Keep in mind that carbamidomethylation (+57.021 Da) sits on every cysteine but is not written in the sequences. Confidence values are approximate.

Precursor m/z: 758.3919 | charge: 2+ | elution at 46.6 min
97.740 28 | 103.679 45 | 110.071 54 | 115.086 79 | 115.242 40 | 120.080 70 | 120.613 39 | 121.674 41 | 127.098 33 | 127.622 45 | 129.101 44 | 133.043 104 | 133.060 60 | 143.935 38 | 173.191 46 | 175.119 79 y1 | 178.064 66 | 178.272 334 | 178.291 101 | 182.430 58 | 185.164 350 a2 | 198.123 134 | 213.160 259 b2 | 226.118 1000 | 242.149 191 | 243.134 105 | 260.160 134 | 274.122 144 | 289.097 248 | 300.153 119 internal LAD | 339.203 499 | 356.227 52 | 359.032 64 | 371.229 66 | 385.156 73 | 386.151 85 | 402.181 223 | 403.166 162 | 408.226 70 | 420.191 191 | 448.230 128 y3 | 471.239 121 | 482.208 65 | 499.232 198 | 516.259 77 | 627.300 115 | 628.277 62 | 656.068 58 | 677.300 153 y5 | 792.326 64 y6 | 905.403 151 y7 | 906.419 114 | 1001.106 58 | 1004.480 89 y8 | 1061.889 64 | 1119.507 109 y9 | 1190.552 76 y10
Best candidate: IVLADVIDNDSWR 0.99
Chemical formula: C67H106N18O22 | Calculated mass: 1514.7729 Da | Precursor mass error: -2.4 ppm | Share of listed intensity explained: 22% | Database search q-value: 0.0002 | From protein: Bifunctional phosphoribosylaminoimidazole carboxylase/phosphoribosylaminoimidazole succinocarboxamide synthetase (PAICS, P22234) | Position in protein: 203-215 | Taxon: Homo sapiens | Measured neutral mass: 1514.769 Da | Cleavage: one end was not made by the enzyme | Order not fixed by the main ion series: I1-V2, N9-D10, S11-W12

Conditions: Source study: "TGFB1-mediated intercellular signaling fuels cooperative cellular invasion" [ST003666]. Material from Homo sapiens was analysed. Conditions of this sample: material: conditioned medium; strain: leader subpopulation. enzyme=trypsin. Run on Thermo Orbitrap Fusion Lumos Tribrid, fragmented with HCD.